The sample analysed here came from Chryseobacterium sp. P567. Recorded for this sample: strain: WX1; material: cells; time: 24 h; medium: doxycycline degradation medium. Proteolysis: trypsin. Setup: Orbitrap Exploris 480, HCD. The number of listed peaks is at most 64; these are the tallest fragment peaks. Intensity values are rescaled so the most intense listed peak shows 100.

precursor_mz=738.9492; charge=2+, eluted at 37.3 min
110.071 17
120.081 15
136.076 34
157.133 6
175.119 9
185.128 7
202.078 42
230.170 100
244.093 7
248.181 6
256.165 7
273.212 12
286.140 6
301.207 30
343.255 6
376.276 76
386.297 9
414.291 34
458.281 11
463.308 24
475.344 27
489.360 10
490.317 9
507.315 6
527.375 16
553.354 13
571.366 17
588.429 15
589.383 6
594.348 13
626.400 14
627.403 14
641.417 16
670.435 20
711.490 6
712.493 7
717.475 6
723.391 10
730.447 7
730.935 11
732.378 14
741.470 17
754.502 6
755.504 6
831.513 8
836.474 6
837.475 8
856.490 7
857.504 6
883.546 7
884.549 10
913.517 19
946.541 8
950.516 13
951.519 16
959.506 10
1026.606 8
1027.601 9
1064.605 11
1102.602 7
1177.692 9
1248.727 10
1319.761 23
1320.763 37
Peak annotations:
376.276 y1 +K[TMT6plex]
507.315 y2 +M
594.348 y3 +S
723.391 y4 +E
836.474 y5 +L
950.516 y6 +N
301.207 b1 +[TMT6plex]-A
414.291 b2 +L
527.375 b3 +I
641.417 b4 +N
754.502 b5 +L
883.546 b6 +E
273.212 a1
386.297 a2
230.170 intact tag
Sequence: [TMT6plex]-ALINLESMK[TMT6plex]
Confidence in the match: 70%
Other contenders: [TMT6plex]-ALINIESMK[TMT6plex] 30%
The I/L forms fit the peaks equally well.